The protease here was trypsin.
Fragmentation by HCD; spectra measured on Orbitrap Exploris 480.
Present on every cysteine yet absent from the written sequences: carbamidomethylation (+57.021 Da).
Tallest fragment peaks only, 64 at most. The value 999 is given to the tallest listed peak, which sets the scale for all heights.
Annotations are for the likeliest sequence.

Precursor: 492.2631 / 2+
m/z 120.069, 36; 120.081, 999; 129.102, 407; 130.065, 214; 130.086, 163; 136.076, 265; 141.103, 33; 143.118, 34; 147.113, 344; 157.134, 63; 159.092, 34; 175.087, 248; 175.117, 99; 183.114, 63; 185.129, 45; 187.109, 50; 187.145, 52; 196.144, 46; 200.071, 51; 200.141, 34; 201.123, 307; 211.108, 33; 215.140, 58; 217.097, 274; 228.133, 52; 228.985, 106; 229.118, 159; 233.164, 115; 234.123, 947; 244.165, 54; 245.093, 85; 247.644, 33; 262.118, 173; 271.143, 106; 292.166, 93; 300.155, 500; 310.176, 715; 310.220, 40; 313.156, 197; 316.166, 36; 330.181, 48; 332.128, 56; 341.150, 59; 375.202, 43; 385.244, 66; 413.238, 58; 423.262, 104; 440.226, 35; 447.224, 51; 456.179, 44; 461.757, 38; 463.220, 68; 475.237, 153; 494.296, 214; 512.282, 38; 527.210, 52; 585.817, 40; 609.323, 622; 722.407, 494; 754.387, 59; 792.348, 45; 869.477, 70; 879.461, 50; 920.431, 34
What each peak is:
- y1 +K, 147.113
- y2 +Y, 310.176
- y3 +I, 423.262
- y4 +A, 494.296
- y5 +D, 609.323
- y6 +I, 722.407
- y7 +F, 869.477
- b2 +NF, 262.118
- b3 +I, 375.202
- y1-H2O, 129.102
- y1-NH3, 130.086
- y2-H2O, 292.166
- b2-NH3, 245.093
- a2, 234.123
- AI-CO internal, 157.134
- AI internal, 185.129
- ID-CO internal, 201.123
- ID internal, 229.118
- IDA internal, 300.155
- IDAI internal, 413.238
- FIDA internal, 447.224
- DAIY internal, 463.220
- immonium F, 120.081
- immonium Y, 136.076
Proposed peptides:
1) NFIDAIYK: almost certain, 99%
Modified residues: none
Theoretical neutral mass: 982.5124 Da
Mass error: -0.7 ppm
Cleavages seen: 7 of 7
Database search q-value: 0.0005
Order not shown by the fragments: none